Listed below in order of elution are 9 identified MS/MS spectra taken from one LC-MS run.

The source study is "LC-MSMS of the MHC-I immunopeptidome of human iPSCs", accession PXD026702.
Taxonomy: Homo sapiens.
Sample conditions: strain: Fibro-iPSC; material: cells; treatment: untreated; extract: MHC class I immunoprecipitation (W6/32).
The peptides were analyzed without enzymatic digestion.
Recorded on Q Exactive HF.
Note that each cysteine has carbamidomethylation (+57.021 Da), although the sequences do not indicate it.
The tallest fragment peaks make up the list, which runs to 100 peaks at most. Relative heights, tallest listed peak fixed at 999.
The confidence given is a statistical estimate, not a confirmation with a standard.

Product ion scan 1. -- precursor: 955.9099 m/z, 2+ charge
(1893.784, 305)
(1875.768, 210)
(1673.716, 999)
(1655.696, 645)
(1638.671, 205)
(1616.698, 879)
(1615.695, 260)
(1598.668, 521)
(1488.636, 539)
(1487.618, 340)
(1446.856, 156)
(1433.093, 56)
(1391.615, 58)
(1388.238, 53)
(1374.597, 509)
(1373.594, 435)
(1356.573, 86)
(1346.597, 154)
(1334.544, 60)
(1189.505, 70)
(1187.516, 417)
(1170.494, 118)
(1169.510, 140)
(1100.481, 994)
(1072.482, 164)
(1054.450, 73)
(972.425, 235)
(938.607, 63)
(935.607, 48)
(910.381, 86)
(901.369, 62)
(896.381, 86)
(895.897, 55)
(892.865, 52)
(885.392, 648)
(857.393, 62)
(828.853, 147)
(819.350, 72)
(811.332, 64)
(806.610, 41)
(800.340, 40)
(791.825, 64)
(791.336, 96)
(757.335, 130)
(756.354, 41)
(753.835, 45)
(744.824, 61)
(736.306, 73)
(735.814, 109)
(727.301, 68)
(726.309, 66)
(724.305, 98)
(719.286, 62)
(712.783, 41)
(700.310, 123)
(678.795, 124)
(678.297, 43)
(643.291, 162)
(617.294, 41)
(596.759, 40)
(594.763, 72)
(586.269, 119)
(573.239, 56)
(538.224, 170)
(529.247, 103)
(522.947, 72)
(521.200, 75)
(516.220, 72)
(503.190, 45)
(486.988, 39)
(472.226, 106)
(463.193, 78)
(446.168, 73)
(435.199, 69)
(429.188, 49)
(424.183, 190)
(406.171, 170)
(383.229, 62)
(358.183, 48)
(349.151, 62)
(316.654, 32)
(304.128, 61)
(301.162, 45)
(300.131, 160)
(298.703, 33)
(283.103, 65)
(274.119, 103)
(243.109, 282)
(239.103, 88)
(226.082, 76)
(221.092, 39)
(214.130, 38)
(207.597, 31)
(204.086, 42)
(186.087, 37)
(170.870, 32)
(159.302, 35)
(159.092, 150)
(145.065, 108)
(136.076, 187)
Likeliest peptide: RGSGGGGGGGGQSQSWNQGYG - almost certain
Explained peaks: immonium Y at 136.076, immonium W at 159.092, internal GQ at 186.087, b2 at 214.130, y2-H2O at 221.092, y2 at 239.103, internal NQ at 243.109, internal SW at 274.119, internal NQG at 300.131, b3 at 301.162, internal QGY at 349.151, b4 at 358.183, y4-H2O at 406.171, y4 at 424.183, internal WNQ at 429.188, internal NQGY at 463.193, b6 at 472.226, internal QSWN at 516.220, y5-NH3 at 521.200, b7 at 529.247, y5 at 538.224, b8 at 586.269, b9 at 643.291, b16-H2O^2+ at 678.297, b10 at 700.310, y6 at 724.305, b17-NH3^2+ at 735.814, b11 at 757.335, y7 at 811.332, a12 at 857.393, b12 at 885.392, b13 at 972.425, a14 at 1072.482, b14 at 1100.481, b15-H2O at 1169.510, b15-NH3 at 1170.494, b15 at 1187.516, b16-NH3 at 1356.573, b16 at 1373.594, b16 M+1 at 1374.597, b18-NH3 at 1598.668, b18 at 1615.695, b19-NH3 at 1655.696

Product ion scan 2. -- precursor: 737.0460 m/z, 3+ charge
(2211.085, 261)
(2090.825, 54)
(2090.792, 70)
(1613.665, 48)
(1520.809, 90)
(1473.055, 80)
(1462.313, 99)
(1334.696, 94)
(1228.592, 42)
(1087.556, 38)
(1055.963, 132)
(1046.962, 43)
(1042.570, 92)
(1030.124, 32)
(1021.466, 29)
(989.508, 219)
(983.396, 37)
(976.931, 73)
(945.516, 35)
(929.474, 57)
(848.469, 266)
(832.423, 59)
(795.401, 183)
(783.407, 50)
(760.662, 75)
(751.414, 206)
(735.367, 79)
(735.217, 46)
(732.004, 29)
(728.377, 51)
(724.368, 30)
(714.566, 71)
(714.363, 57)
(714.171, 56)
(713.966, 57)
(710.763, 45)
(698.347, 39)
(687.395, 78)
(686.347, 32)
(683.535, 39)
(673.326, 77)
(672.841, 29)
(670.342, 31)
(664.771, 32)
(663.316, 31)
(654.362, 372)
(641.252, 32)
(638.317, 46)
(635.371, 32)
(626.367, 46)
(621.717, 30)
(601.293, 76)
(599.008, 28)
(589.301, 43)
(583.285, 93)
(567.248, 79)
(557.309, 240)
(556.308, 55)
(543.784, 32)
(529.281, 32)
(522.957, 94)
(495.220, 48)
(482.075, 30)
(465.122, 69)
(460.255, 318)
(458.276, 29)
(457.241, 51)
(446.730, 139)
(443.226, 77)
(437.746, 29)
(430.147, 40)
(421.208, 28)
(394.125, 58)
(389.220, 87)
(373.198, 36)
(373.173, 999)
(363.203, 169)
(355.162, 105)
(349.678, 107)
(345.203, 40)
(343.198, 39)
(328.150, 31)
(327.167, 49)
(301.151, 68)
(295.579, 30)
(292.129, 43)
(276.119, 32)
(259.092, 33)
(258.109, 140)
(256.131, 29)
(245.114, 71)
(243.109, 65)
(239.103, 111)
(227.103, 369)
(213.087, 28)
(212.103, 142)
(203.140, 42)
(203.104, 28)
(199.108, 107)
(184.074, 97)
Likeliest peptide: QATQTAPPPPPPPPPPPPAPEQ - highly likely
Explained peaks: y2-H2O at 258.109, y2-NH3 at 259.092, y2 at 276.119, b3 at 301.151, y3-H2O at 355.162, internal APPP at 363.203, y3 at 373.173, internal PPPP at 389.220, internal PPPPA at 460.255, internal PPPPPA at 557.309, b6-H2O at 583.285, internal PPPAPE at 589.301, b6 at 601.293, y6 at 638.317, b7 at 698.347, y7 at 735.367, b8 at 795.401, y8 at 832.423, y9 at 929.474, b10 at 989.508

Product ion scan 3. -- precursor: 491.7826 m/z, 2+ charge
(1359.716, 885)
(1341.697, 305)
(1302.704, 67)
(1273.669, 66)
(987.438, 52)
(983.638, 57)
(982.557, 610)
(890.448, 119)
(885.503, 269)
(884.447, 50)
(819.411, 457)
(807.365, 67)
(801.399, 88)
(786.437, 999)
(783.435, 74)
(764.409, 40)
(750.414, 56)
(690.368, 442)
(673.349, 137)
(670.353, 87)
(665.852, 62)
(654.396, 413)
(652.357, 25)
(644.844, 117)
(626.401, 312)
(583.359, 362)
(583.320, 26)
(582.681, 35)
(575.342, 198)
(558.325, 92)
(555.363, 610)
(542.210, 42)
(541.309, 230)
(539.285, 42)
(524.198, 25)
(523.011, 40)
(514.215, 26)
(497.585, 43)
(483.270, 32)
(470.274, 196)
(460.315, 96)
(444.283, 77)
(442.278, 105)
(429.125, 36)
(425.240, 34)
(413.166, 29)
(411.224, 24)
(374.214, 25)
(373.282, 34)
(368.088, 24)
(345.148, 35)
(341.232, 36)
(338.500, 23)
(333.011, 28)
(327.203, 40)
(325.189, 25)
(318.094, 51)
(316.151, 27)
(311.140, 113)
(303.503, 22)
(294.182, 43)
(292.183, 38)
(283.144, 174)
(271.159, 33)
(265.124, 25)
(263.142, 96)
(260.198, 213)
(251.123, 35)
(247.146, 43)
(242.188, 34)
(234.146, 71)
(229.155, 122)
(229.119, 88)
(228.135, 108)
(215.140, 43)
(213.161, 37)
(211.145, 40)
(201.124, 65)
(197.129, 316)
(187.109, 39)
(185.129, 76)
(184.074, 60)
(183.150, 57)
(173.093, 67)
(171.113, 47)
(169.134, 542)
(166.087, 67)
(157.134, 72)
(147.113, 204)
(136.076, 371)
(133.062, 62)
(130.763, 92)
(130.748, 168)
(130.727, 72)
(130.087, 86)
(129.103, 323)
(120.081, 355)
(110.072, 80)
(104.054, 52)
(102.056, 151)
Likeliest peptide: PVLDNPLSK - almost certain
Explained peaks: y1-H2O at 129.103, y1-NH3 at 130.087, y1 at 147.113, a2 at 169.134, b2 at 197.129, y2 at 234.146, internal NPL at 325.189, b4 at 425.240, y4 at 444.283, precursor-NH3^2+ at 483.270, b5 at 539.285, y5 at 558.325, y6 at 673.349, y7 at 786.437, y8 at 885.503, precursor at 982.557
Another precursor seems to contribute: IARELAEDDSILK (3+), giving b2 at 185.129, y2 at 260.198, b3 at 341.232, y3 at 373.282, y4 at 460.315, b4 at 470.274, y5 at 575.342, b5 at 583.359, b6 at 654.396, y6 at 690.368, b7 at 783.435, y7 at 819.411, y8 at 890.448, y12 at 1359.716

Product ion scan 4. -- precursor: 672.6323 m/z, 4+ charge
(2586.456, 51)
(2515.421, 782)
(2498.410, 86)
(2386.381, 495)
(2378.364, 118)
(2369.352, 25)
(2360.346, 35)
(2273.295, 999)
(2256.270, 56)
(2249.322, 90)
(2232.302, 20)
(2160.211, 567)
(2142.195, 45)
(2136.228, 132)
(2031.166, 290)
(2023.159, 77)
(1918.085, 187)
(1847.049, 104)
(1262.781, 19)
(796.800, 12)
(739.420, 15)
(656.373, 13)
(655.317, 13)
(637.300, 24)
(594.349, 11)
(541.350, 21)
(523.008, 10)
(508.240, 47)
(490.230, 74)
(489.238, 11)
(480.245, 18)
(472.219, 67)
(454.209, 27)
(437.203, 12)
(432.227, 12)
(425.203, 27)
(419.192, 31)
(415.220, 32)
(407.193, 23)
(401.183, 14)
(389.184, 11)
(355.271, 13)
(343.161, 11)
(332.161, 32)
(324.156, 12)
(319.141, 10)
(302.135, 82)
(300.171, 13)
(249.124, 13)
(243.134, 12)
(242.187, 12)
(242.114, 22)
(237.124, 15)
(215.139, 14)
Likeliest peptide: TAEILELAGNAARDNKKTRIIPRH - highly likely
Explained peaks: internal EI-CO at 215.139, internal EI at 243.134, b3 at 302.135, b4 at 415.220, y10 at 1262.781, y16 at 1847.049, y17 at 1918.085, y18 at 2031.166, y19-H2O at 2142.195, y19 at 2160.211, y20-NH3 at 2256.270, y20 at 2273.295, y21-NH3 at 2369.352, y21 at 2386.381, y22-NH3 at 2498.410, y22 at 2515.421, y23 at 2586.456

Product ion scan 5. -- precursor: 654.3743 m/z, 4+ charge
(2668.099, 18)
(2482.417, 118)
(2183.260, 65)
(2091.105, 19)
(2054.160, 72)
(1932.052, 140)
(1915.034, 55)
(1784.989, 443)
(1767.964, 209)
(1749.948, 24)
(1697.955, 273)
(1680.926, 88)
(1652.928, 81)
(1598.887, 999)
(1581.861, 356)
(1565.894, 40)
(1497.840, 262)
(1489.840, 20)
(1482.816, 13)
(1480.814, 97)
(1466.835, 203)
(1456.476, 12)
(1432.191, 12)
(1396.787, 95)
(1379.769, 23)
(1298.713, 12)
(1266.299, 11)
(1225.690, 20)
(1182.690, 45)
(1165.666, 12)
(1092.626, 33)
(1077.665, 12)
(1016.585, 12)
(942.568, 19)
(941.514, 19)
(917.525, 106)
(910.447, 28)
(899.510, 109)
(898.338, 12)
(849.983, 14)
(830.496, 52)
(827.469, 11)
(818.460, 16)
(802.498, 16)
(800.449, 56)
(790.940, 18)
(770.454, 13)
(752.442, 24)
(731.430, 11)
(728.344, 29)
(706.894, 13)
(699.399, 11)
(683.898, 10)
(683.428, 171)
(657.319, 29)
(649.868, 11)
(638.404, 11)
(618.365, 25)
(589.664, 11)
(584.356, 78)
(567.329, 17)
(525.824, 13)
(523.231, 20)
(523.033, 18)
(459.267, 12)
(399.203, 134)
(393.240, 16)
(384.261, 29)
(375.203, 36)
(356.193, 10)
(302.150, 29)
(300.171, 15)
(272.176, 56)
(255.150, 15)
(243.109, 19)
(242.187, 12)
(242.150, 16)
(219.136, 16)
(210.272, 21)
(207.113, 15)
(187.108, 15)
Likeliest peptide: WLKGVVFSVTTVDLKRKPADLQN - almost certain
Explained peaks: internal SV at 187.108, internal LQ at 242.150, internal LK at 242.187, y2-H2O at 243.109, a2 at 272.176, b2 at 300.171, y3-H2O at 356.193, internal KGVV at 384.261, b8^2+ at 459.267, b5-NH3 at 567.329, b5 at 584.356, precursor-H2O^4+ at 649.868, y6 at 657.319, b6 at 683.428, y14-H2O^2+ at 790.940, a7 at 802.498, b7 at 830.496, b8-H2O at 899.510, b8 at 917.525, y8 at 941.514, b9 at 1016.585, y10-NH3 at 1165.666, y10 at 1182.690, y12-NH3 at 1379.769, y12 at 1396.787, y13-NH3 at 1480.814, y13 at 1497.840, y14-NH3 at 1581.861, y14 at 1598.887, y15-NH3 at 1680.926, y15 at 1697.955, y16-NH3 at 1767.964, y16 at 1784.989, y17-NH3 at 1915.034, y17 at 1932.052, b22 at 2482.417

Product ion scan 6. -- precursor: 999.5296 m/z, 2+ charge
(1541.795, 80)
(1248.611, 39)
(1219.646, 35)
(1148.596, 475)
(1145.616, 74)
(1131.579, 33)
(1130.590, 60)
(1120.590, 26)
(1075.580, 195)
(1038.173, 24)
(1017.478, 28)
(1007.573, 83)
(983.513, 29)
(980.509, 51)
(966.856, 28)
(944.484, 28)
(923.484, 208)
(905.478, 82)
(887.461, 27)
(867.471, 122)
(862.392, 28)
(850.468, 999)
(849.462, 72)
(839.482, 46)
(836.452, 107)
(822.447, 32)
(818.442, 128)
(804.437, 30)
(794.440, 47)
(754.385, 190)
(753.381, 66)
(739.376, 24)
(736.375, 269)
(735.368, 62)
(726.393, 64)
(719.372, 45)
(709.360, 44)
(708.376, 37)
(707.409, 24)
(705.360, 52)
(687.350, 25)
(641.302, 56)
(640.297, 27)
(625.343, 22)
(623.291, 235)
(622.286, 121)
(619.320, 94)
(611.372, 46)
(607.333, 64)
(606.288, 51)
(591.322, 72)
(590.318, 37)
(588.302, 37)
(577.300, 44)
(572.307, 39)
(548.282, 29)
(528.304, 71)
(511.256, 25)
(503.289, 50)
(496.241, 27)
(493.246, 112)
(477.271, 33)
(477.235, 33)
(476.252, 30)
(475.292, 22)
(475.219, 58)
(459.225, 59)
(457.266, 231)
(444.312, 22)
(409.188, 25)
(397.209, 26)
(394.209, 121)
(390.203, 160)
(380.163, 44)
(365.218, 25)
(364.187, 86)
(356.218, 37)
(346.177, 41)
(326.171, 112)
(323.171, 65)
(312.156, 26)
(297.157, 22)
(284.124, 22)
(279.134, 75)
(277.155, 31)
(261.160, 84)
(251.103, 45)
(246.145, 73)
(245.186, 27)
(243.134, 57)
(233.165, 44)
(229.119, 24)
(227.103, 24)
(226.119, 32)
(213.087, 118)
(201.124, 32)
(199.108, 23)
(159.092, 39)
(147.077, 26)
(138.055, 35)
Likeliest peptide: EPPGLTQLSPGAPPQAPDLL - highly likely
Explained peaks: a2 at 199.108, internal LS at 201.124, internal PD at 213.087, internal PQ at 226.119, b2 at 227.103, internal DL at 229.119, y2 at 245.186, internal APD at 284.124, internal PQA at 297.157, internal PPQ at 323.171, internal PDL at 326.171, internal PPGL at 365.218, internal APPQ at 394.209, internal APDL at 397.209, y4 at 457.266, b5-H2O at 476.252, y5 at 528.304, internal PGAPPQ at 548.282, b6-H2O at 577.300, internal PPQAPD at 606.288, b7-H2O at 705.360, b8-H2O at 818.442, b8 at 836.452, y8 at 850.468, b9-H2O at 905.478, b9 at 923.484, y11 at 1075.580, b12-H2O at 1130.590, b12-NH3 at 1131.579, b12 at 1148.596, b16 at 1541.795

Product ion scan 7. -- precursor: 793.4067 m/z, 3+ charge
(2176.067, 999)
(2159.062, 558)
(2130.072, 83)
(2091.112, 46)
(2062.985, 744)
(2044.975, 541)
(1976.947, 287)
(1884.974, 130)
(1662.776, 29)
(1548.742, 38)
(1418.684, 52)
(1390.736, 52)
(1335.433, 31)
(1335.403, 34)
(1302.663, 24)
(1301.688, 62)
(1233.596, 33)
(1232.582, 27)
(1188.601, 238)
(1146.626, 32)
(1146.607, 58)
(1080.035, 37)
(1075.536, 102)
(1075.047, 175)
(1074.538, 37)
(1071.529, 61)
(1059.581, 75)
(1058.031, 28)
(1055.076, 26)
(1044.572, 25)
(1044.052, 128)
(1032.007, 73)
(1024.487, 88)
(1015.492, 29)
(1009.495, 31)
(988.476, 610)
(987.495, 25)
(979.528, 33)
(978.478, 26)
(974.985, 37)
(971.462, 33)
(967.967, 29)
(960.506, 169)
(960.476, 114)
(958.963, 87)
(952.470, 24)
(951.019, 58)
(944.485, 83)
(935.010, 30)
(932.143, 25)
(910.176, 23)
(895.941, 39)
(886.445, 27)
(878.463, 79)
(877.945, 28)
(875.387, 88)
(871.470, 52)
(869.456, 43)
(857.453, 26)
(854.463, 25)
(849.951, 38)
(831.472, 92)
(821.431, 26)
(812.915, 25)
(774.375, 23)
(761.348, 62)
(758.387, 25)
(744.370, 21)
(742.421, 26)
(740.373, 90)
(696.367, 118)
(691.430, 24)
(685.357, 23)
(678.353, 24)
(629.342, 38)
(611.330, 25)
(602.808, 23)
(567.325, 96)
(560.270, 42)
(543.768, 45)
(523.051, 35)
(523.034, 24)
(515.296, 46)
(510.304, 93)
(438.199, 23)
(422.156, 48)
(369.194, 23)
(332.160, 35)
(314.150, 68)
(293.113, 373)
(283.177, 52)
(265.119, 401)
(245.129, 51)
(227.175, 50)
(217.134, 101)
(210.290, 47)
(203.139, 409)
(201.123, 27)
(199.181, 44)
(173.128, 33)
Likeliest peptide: YEEGPGKNLPFSVENKWSLLA - almost certain
Explained peaks: internal SL-CO at 173.128, internal LL-CO at 199.181, internal SL at 201.123, y2 at 203.139, internal PF-CO at 217.134, internal LL at 227.175, internal PF at 245.129, a2 at 265.119, internal PGK at 283.177, b2 at 293.113, internal PFS-H2O at 314.150, internal PFS at 332.160, b3 at 422.156, b8^2+ at 438.199, internal PGKNL at 510.304, internal KWSL at 515.296, internal PFSVE at 560.270, b7 at 761.348, b14^2+ at 774.375, y7 at 831.472, b8 at 875.387, b16-H2O^2+ at 886.445, a9 at 960.476, y8 at 960.506, b9 at 988.476, b18^2+ at 1032.007, y9 at 1059.581, b19-NH3^2+ at 1080.035, y10 at 1146.607, b11 at 1232.582, b11 M+1 at 1233.596, y12 at 1390.736, b13 at 1418.684, b18-H2O at 2044.975, b18 at 2062.985, b19-NH3 at 2159.062, b19 at 2176.067

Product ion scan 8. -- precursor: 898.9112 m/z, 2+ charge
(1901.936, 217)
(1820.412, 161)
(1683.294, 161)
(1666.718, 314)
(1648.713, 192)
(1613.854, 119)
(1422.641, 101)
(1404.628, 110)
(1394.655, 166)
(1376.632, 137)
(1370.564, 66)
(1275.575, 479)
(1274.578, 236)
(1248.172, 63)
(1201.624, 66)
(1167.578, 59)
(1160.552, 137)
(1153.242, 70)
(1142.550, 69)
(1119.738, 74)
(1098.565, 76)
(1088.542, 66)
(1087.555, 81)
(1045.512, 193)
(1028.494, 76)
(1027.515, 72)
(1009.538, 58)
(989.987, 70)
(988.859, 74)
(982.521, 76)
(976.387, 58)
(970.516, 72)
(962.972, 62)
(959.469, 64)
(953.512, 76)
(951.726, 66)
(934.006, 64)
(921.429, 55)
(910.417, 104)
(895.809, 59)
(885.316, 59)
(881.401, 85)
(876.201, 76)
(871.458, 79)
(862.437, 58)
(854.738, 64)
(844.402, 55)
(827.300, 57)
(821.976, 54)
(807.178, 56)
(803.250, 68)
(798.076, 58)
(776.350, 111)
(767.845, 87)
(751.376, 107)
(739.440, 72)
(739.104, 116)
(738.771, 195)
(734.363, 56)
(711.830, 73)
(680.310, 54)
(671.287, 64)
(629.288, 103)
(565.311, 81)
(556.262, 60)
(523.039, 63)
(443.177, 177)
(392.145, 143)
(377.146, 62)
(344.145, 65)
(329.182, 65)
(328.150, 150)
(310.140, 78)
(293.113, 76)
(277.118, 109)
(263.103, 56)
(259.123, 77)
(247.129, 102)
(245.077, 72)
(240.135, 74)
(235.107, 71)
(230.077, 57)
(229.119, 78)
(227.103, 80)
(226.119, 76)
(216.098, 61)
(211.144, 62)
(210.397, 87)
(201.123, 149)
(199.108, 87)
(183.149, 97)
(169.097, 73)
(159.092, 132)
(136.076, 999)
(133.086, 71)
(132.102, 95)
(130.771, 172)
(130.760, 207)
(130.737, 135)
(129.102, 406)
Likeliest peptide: EKAVHADFFNDFEDL - highly likely; else KEAVHADFFNDFEDL - less likely
The order of two neighbouring residues is in doubt.
Explained peaks (first sequence): y1 at 132.102, y2-H2O at 229.119, b2-H2O at 240.135, y2 at 247.129, b3 at 329.182, b5 at 565.311, b7 at 751.376, b9-NH3 at 1028.494, b9 at 1045.512, b11 at 1274.578, b12-NH3 at 1404.628

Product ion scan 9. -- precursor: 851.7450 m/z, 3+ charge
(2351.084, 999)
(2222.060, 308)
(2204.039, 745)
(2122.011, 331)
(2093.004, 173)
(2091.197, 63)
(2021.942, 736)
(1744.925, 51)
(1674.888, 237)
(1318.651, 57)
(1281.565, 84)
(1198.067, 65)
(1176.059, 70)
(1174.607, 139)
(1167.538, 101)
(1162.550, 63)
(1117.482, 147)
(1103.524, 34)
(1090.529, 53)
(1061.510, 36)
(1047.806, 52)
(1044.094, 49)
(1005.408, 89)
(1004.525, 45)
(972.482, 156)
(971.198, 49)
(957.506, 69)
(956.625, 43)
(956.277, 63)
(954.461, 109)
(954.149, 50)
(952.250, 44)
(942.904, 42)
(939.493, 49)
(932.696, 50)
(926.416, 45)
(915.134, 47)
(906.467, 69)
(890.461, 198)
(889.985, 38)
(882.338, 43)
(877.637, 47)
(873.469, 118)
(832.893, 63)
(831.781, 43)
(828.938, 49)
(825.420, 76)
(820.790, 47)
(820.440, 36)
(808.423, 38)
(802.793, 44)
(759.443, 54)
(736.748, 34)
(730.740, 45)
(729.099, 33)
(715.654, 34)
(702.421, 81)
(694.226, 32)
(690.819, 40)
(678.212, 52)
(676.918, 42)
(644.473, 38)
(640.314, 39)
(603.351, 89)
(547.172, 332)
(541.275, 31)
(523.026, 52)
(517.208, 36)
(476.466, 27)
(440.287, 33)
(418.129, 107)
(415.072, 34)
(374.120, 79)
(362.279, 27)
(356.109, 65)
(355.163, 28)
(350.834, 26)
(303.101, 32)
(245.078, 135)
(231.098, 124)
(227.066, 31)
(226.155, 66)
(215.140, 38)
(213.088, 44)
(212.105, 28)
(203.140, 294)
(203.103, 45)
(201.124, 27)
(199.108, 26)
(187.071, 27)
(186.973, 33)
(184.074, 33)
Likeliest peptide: (ac)-MEDEMPKTLYVGNLSRDVTEAL - almost certain
Explained peaks: internal LS at 201.124, internal TE-CO at 203.103, y2 at 203.140, internal TE-H2O at 213.088, internal TL at 215.140, internal PK at 226.155, internal ED-H2O at 227.066, internal TE at 231.098, internal ED at 245.078, b2 at 303.101, internal EDE-H2O at 356.109, internal EDE at 374.120, b3 at 418.129, internal PKTL at 440.287, b4 at 547.172, internal PKTLY at 603.351, b5 at 678.212, internal PKTLYV at 702.421, y16^2+ at 889.985, y8 at 890.461, b9 at 1117.482, b20-NH3^2+ at 1167.538, y11 at 1174.607, b20^2+ at 1176.059, b17 at 2021.942, b19-H2O at 2204.039, b19 at 2222.060, b20 at 2351.084